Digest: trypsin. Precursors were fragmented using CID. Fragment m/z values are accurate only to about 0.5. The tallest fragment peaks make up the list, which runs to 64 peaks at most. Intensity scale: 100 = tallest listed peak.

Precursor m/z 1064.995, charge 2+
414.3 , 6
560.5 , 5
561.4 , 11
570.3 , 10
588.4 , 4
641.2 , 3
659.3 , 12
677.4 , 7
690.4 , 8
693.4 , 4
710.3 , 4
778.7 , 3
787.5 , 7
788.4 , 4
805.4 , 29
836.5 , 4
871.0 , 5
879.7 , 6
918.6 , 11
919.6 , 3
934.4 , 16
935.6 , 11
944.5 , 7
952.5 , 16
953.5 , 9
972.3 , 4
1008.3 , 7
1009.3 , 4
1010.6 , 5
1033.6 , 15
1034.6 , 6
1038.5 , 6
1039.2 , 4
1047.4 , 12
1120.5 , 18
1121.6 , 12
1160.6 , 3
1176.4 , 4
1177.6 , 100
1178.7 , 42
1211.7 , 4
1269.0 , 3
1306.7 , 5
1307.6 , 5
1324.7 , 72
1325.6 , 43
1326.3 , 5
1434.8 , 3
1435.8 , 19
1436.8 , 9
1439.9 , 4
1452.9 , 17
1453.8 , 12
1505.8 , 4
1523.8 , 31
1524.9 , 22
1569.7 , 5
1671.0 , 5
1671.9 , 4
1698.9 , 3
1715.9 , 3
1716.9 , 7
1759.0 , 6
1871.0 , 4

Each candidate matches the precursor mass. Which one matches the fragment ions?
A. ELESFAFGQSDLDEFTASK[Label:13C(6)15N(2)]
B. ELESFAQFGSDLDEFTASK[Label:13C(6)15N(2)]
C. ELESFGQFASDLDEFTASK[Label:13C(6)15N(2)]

Option B.

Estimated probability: 99%
Fragment annotation:
414.3: y4
561.4: y5
588.4: b5-H2O
659.3: b6-H2O
677.4: b6
690.4: y6
805.4: y7 or b7
918.6: y8
919.6: y8 13C
934.4: b8-H2O
935.6: b8-H2O 13C
952.5: b8
953.5: b8 13C
1033.6: y9
1034.6: y9 13C
1120.5: y10
1121.6: y10 13C
1160.6: y11-NH3
1177.6: y11
1178.7: y11 13C
1211.7: b11
1324.7: y12
1325.6: y12 13C
1434.8: y13-H2O
1435.8: y13-NH3
1436.8: y13-NH3 13C
1452.9: y13
1453.8: y13 13C
1505.8: y14-H2O
1523.8: y14
1524.9: y14 13C
1671.0: y15
1671.9: y15 13C
1698.9: b15-NH3
1715.9: b15
1871.0: b17-NH3